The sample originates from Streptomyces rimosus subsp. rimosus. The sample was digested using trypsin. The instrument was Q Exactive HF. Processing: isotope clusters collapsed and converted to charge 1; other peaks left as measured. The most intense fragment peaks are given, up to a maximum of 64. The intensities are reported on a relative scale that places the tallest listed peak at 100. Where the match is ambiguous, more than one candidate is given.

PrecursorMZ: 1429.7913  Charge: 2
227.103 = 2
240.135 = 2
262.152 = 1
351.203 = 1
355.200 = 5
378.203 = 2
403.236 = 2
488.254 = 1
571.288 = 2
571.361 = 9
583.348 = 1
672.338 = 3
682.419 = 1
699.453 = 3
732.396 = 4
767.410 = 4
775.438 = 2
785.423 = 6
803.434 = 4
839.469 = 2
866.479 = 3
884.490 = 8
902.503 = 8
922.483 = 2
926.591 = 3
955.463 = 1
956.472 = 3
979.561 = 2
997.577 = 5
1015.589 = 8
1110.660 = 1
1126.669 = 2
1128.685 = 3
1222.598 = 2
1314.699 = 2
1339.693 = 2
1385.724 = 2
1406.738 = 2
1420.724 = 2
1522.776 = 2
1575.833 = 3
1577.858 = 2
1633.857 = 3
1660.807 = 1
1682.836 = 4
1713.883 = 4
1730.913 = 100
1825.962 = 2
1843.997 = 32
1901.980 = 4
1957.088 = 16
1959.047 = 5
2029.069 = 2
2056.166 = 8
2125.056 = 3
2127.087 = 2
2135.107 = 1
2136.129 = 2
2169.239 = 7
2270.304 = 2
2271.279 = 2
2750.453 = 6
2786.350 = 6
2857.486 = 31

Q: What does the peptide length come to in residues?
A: The peptide has 26 residues.

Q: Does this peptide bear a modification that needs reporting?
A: Nope.

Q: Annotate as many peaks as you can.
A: y2 = 262.152, b5 = 488.254, b6-H2O = 571.288, y5 = 571.361, int PLGTTL = 583.348, b7-H2O = 672.338, y6-NH3 = 682.419, y6 = 699.453, a8 = 775.438, b8-H2O = 785.423, b8 = 803.434, b9-H2O = 884.490, b9 = 902.503, y8 = 926.591, b10-H2O = 997.577, b10 = 1015.589, b11-H2O = 1110.660, y10 = 1126.669, b11 = 1128.685, y14 = 1633.857, y15-NH3 = 1713.883, y15 = 1730.913, y16-H2O = 1825.962, y16 = 1843.997, y17 = 1957.088, b19-H2O = 2029.069, y18 = 2056.166, y19 = 2169.239, y20 = 2270.304

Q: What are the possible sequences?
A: YGPLGTTLVIIPTYNEAENIKPIVSR [firm, 99%]

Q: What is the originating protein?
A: Undecaprenyl-phosphate mannosyltransferase (SRIMR7_01155, A0ABY3YS72), residues 9 to 34.